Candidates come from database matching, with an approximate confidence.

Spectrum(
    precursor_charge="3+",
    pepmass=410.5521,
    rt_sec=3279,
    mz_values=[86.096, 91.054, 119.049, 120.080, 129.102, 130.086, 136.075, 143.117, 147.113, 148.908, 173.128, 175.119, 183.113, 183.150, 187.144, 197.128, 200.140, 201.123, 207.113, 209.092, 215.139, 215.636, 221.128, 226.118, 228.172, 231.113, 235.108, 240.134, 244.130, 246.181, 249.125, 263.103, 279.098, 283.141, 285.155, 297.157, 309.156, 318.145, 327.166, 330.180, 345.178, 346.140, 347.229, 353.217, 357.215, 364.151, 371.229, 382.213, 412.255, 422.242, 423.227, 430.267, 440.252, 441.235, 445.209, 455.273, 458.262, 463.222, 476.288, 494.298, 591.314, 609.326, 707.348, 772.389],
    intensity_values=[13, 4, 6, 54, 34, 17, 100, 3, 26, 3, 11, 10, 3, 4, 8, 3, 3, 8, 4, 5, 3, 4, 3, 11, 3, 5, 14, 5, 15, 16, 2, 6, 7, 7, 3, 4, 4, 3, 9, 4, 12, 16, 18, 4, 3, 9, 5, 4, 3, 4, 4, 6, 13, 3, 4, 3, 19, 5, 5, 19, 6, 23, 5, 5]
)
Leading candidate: DKTIYDFTVK (confidence 0.99)
Intensity explained: 82% | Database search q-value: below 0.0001 | Organism: Pisum sativum | Order not fixed by the main ion series: D1-K2
Marked peaks: 147.113 is y_1 | 246.181 is y_2 | 347.229 is y_3 | 494.298 is y_4 | 609.326 is y_5 | 772.389 is y_6 | 244.130 is b_2 | 345.178 is b_3 | 458.262 is b_4 | 129.102 is y_1-H2O | 130.086 is y_1-NH3 | 228.172 is y_2-H2O | 476.288 is y_4-H2O | 591.314 is y_5-H2O | 226.118 is b_2-H2O | 327.166 is b_3-H2O | 440.252 is b_4-H2O | 441.235 is b_4-NH3 | 430.267 is a_4 | 173.128 is internal TV-CO | 183.113 is internal TV-H2O | 187.144 is internal TI-CO | 197.128 is internal TI-H2O | 201.123 is internal TV | 215.139 is internal TI | 221.128 is internal FT-CO | 231.113 is internal FT-H2O | 235.108 is internal DF-CO | 249.125 is internal FT | 263.103 is internal DF | 279.098 is internal YD | 346.140 is internal DFT-H2O | 364.151 is internal DFT | 463.222 is internal DFTV | 86.096 is imm. L/I | 120.080 is imm. F | 136.075 is imm. Y

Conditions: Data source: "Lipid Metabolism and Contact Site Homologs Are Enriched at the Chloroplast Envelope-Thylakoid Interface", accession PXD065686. The material is from Lathyrus oleraceus. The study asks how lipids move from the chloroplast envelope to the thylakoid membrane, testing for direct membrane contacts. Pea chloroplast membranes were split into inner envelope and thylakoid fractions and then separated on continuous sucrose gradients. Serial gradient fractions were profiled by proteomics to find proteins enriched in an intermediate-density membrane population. Sample details: material: chloroplast membrane fraction; extract: sucrose gradient membrane fraction, in-gel tryptic digest. Digest: trypsin. The data come from Orbitrap Eclipse.